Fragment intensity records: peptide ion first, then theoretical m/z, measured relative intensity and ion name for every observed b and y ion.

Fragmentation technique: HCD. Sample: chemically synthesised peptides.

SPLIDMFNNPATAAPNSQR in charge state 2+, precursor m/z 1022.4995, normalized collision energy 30
175.1190	14	y1
601.3052	81	y5
657.3276	8	b6
672.3423	44	y6
743.3795	30	y7
804.3961	8	b7
844.4272	22	y8
918.4390	8	b8
1012.5170	100	y10
1032.4819	21	b9
1126.5599	24	y11
1240.6029	20	y12
1387.6713	16	y13

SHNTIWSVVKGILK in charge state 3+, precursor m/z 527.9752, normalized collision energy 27
147.1128	36	y1
187.1441	3	y3++
225.0982	77	b2
260.1969	11	y2
279.7023	5	y5++
329.2365	10	y6++
339.1411	11	b3
370.1797	7	b6++
378.7707	10	y7++
413.6957	4	b7++
422.2867	15	y8++
430.3024	25	y4
440.1888	20	b4
463.2299	3	b8++
515.3264	29	y9++
553.2729	42	b5
558.3973	26	y5
571.8684	10	y10++
576.8116	3	b10++
605.3224	17	b11++
622.3923	21	y11++
657.4658	42	y6
661.8644	23	b12++
679.4138	100	y12++
718.4064	12	b13++
739.3522	13	b6
756.5342	17	y7
826.3842	17	b7
843.5662	45	y8
925.4526	11	b8
1024.5210	9	b9
1029.6455	23	y9
1142.7296	3	y10

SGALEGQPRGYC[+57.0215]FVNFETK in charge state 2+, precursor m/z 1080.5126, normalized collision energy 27
216.0979	27	b3
248.1605	100	y2
329.1819	29	b4
377.2031	39	y3
458.2245	28	b5
524.2715	43	y4
638.3144	80	y5
737.3828	18	y6
851.9039	67	y14++
884.4512	19	y7
892.4147	34	b16++
956.9360	26	b17++
1008.4858	21	y17++
1116.5432	32	b11
1423.6423	18	b13
1517.7206	41	y12
1522.7107	48	b14
1636.7537	36	b15
1702.8007	20	y14
1783.8220	21	b16
1912.8646	51	b17

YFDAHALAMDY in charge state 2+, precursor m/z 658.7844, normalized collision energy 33
182.0812	100	y1
297.1081	82	y2
311.1390	10	b2
317.6346	1	b5++
353.1532	3	b6++
409.6952	2	b7++
426.1660	7	b3
428.1486	5	y3
445.2138	1	b8++
497.2031	4	b4
499.1857	3	y4
568.2475	2	b10++
634.2620	29	b5
683.3069	2	y6
705.2991	72	b6
818.3832	56	b7
820.3658	3	y7
889.4203	70	b8
891.4029	1	y8
1006.4299	7	y9
1020.4608	13	b9
1135.4877	24	b10
1153.4983	4	y10

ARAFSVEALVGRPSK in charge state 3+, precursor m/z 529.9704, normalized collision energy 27
147.1128	4	y1
228.1455	1	b2
234.1448	1	y2
267.1452	1	b5++
272.6637	1	y5++
299.1826	1	b3
316.6794	3	b6++
322.1979	20	y6++
331.1976	6	y3
378.7400	20	y7++
381.2007	20	b7++
414.2585	23	y8++
416.7192	34	b8++
446.2510	2	b4
473.2613	13	b9++
478.7798	9	y9++
487.2987	3	y4
522.7955	2	b10++
528.3140	1	y10++
533.2831	15	b5
544.3202	100	y5
571.8300	1	y11++
629.3568	11	b12++
632.3515	30	b6
643.3886	92	y6
677.8831	1	b13++
680.8828	3	y13++
721.3992	8	b14++
756.4727	31	y7
761.3940	43	b7
827.5098	20	y8
832.4312	66	b8
945.5153	28	b9
956.5524	5	y9
1044.5836	1	b10

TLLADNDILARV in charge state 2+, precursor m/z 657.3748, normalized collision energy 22
118.0863	1	y1
215.1390	100	b2
274.1874	20	y2
328.2231	51	b3
345.2245	22	y3
399.2602	19	b4
458.3085	27	y4
493.7669	2	y9++
514.2871	8	b5
550.3090	95	y10++
571.3926	9	y5
598.8353	31	b11++
606.8510	7	y11++
628.3301	3	b6
686.4196	8	y6
743.3570	5	b7
800.4625	14	y7
856.4411	6	b8
915.4894	38	y8
969.5251	5	b9
986.5266	62	y9
1040.5623	3	b10
1099.6106	52	y10

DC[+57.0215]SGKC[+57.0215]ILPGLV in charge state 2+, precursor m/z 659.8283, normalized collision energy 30
118.0863	3	y1
231.1703	15	y2
276.0649	7	b2
288.1918	4	y3
354.6256	1	b6++
363.0969	2	b3
385.2445	100	y4
411.1677	3	b7++
420.1183	2	b4
467.7097	6	b8++
498.3286	7	y5
516.2361	2	b9++
544.7468	6	b10++
548.2133	4	b5
601.2888	2	b11++
708.2440	7	b6
821.3281	22	b7
899.5383	1	y8
934.4121	55	b8
956.5598	1	y9
1043.5918	3	y10
1088.4863	20	b10
1201.5704	2	b11

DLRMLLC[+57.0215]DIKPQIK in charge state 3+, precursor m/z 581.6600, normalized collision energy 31
147.1128	31	y1
260.1969	15	y2
307.2052	11	y5++
315.1756	6	b5++
363.7473	35	y6++
371.7177	10	b6++
385.2194	7	b3
388.2554	2	y3
421.2607	4	y7++
451.7330	3	b7++
485.3082	100	y4
501.2761	21	y8++
516.2599	12	b4
557.8181	8	y9++
613.4032	36	y5
629.3439	64	b5
679.8804	4	y11++
726.4872	12	y6
742.4280	64	b6
757.9309	5	y12++
798.9337	12	b13++
841.5142	26	y7
902.4587	19	b7
1001.5448	17	y8
1017.4856	84	b8
1130.5697	30	b9
1258.6647	10	b10

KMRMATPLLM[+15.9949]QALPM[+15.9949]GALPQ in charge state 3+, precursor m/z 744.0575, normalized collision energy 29
147.0764	20	y1
244.1292	100	y2
357.2133	3	y3
416.2438	1	b3
521.7986	1	b9++
659.3456	2	b11++
694.8642	3	b12++
719.3691	2	b6
751.4062	5	b13++
873.4503	2	b15++
901.9611	5	b16++
913.4811	1	y9
929.5059	2	b8
937.4796	14	b17++
994.0216	19	b18++
1501.8052	3	b13

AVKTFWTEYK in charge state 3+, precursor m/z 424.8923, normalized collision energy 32
147.1128	28	y1
171.1128	9	b2
310.1761	54	y2
400.2554	7	b4
439.2187	12	y3
540.2664	39	y4
547.3239	7	b5
551.7820	6	y8++
563.7820	100	b9++
726.3457	14	y5
873.4141	10	y6
974.4618	18	y7

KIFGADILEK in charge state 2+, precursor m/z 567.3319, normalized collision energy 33
147.1128	22	y1
242.1863	17	b2
276.1554	20	y2
316.6738	1	b6++
389.2395	36	y3
446.2762	1	b4
446.7424	1	y8++
502.3235	23	y4
517.3133	2	b5
632.3402	11	b6
688.3876	6	y6
745.4091	41	y7
745.4243	41	b7
858.5084	6	b8
892.4775	100	y8
987.5510	4	b9
1005.5615	27	y9

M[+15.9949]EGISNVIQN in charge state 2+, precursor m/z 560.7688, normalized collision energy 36
133.0608	100	y1
261.1194	47	y2
277.0853	50	b2
334.1067	42	b3
447.1908	33	b4
534.2228	18	b5
648.2657	24	b6
674.3468	14	y6
747.3342	60	b7

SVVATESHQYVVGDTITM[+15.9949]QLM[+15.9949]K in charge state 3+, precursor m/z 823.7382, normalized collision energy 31
147.1128	33	y1
187.1077	100	b2
286.1761	40	b3
294.1482	24	y2
357.2133	15	b4
458.2609	17	b5
535.2908	22	y4
585.2807	14	y10++
682.3262	29	y5
783.3739	70	y6
787.3783	15	b15++
896.4580	25	y7
939.4531	31	b9
997.5057	25	y8
1102.5164	73	b10
1169.5541	40	y10
1201.5848	58	b11
1268.6224	16	y11

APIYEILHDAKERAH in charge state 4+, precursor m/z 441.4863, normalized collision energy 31
156.0768	27	y1
169.0972	26	b2
192.1111	2	y3++
227.1139	4	y2
256.6324	1	y4++
282.1812	4	b3
320.6799	6	y5++
321.8300	18	y8+++
356.1985	39	y6++
359.5247	4	y9+++
383.2150	8	y3
397.2194	5	y10+++
413.7119	37	y7++
440.2336	3	y11+++
445.2445	2	b4
482.2414	97	y8++
494.5880	53	y12+++
512.2576	21	y4
512.9438	2	b13+++
532.2827	16	y13+++
538.7834	60	y9++
564.6337	10	y14+++
574.2871	4	b5
595.3254	73	y10++
640.3525	11	y5
659.8467	89	y11++
687.3712	1	b6
711.3896	23	y6
741.3784	100	y12++
797.9205	9	y13++
826.4166	32	y7
963.4755	14	y8
1076.5596	4	y9